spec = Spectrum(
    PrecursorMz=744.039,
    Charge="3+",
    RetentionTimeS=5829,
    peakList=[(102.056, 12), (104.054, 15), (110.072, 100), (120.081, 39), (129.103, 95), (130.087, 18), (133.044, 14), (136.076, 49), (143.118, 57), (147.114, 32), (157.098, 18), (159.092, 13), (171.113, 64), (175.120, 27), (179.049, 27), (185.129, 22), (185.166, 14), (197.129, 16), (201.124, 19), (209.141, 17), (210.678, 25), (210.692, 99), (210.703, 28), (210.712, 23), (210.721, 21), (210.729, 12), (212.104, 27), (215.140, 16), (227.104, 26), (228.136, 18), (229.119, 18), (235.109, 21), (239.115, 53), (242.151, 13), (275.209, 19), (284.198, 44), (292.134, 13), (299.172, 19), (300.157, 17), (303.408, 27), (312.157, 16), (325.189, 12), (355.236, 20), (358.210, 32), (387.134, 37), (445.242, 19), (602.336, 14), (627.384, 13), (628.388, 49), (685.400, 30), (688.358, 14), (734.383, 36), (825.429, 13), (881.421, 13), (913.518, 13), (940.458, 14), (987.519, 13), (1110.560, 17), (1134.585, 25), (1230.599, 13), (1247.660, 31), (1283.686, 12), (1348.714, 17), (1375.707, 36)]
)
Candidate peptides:
1) AVLANPEC[Carbamidomethyl]PPQIDW[Oxidation]ANYKK (medium, 70%)
Measured neutral mass: 2229.095 Da
Peak assignments:
  102.056 Imm-E
  129.103 y1-H2O
  130.087 y1-NH3
  133.044 Imm-C(cam)
  136.076 Imm-Y
  143.118 a2
  147.114 y1
  159.092 Imm-W
  171.113 b2
  275.209 y2
  284.198 b3
  299.172 internal LAN
  355.236 b4
  387.134 internal PEC[Carbamidomethyl]
  688.358 y11++
  825.429 y6
  881.421 y14++
  940.458 y7
  1375.707 y11

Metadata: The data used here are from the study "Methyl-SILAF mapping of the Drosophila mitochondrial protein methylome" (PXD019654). Species of origin: Drosophila melanogaster. Protease: trypsin. Fragmentation technique: HCD.